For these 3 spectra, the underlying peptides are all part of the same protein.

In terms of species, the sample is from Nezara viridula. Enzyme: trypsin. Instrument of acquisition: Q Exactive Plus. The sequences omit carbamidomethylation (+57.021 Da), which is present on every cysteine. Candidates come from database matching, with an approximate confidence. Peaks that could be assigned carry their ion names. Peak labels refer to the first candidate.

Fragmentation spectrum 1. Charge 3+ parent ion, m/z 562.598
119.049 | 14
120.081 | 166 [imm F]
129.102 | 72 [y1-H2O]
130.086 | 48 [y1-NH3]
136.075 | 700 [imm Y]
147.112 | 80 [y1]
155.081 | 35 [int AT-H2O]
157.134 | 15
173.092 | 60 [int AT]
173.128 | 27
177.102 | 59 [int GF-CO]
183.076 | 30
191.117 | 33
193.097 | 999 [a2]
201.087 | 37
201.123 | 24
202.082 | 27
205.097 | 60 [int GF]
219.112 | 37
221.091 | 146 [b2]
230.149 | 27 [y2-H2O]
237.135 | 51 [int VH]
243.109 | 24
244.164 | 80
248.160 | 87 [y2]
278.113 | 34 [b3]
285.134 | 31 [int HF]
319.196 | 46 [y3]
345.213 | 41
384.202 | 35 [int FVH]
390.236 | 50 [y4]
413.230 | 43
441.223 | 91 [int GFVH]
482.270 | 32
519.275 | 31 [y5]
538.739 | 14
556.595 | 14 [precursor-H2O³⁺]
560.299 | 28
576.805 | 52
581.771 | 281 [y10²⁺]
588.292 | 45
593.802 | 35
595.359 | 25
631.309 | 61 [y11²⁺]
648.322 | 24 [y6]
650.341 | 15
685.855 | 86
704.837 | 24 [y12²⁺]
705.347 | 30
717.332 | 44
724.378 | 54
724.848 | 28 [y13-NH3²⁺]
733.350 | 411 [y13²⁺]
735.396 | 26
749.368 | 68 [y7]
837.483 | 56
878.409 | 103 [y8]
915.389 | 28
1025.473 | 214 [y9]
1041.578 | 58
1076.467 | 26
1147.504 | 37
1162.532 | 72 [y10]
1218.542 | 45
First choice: GYGFVHFETEEAATK 99%
Another precursor seems to contribute: EALSNQGFIEIHTPK, 3+, precursor 561.96. Ions: b2 201.087, y2 244.164, y3 345.213, y4 482.270, y5 595.359, y7 837.483

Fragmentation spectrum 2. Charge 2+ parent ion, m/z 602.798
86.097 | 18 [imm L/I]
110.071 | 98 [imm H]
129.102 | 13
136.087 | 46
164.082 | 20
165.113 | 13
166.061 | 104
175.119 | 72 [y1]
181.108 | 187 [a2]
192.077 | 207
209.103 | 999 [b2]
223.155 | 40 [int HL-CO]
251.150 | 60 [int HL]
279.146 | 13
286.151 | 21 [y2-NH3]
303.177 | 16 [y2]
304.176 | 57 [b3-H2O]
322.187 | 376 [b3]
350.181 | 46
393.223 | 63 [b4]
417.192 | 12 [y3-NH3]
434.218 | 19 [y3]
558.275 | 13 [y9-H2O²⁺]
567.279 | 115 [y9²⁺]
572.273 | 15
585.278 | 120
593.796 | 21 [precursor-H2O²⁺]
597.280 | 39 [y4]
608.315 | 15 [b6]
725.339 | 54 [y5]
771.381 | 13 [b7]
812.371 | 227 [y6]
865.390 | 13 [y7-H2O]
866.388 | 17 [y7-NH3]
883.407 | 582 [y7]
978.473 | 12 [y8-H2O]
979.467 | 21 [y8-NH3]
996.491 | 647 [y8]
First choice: AHLASQYMQR 99%

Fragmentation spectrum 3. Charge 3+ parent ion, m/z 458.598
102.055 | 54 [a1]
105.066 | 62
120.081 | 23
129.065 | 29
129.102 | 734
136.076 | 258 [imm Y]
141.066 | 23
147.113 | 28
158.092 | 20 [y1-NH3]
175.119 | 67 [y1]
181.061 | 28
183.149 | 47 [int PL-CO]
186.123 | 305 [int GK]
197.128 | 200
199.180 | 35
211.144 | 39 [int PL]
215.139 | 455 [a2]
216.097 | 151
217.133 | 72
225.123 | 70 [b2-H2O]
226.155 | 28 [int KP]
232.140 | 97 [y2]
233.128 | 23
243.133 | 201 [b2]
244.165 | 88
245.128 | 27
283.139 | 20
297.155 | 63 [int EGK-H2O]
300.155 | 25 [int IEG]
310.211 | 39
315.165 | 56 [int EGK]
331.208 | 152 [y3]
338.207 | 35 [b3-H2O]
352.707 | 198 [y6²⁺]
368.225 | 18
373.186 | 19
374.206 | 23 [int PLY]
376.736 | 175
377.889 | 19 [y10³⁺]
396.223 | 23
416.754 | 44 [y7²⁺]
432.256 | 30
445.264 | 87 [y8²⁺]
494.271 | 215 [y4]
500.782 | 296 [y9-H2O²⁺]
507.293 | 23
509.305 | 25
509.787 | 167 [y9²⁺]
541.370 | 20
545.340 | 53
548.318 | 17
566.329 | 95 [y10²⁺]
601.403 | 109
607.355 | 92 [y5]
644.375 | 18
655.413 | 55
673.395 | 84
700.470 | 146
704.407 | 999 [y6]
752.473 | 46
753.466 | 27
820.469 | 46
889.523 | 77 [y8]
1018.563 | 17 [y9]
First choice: ELIEGKPLYVGR 99%

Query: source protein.
Polyadenylate-binding protein (NEZAVI_LOCUS14044, A0A9P0HQM8).

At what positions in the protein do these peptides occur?
GYGFVHFETEEAATK (142-156), ELIEGKPLYVGR (258-269), AHLASQYMQR (380-389).

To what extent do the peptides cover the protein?
Residue count: 37 covered of 665 total (6%).